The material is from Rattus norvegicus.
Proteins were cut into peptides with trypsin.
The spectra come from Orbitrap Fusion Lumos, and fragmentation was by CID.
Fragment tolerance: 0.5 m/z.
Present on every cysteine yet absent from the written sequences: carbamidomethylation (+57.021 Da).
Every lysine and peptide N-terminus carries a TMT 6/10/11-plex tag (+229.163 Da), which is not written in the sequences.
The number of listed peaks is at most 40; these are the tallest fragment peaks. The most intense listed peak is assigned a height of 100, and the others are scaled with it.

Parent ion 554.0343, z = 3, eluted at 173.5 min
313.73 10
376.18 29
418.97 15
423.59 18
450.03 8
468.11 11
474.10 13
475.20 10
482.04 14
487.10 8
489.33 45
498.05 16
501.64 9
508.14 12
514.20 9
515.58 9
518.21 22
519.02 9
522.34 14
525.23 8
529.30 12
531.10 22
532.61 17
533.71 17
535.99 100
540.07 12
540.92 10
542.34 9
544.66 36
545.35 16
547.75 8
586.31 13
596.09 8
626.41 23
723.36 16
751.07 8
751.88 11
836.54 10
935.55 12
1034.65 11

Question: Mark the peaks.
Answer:
376.18 → y1 +K
489.33 → y2 +L
626.41 → y3 +H
723.36 → b5
836.54 → b6 +L
418.97 → b6++
935.55 → b7 +V
1034.65 → b8 +V
586.31 → b9++ +H

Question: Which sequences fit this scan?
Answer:
* SLPPVLVVHLK, probability 99%

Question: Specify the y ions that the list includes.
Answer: y1, y2 and y3.

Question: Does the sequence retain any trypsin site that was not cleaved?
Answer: Missed cleavages: none.

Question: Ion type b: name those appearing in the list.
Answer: b5, b6, b7, b8 and b9.

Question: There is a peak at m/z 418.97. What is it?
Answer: Peak m/z 418.97 -> b6++: the first 6 residues (SLPPVL), charge 2+.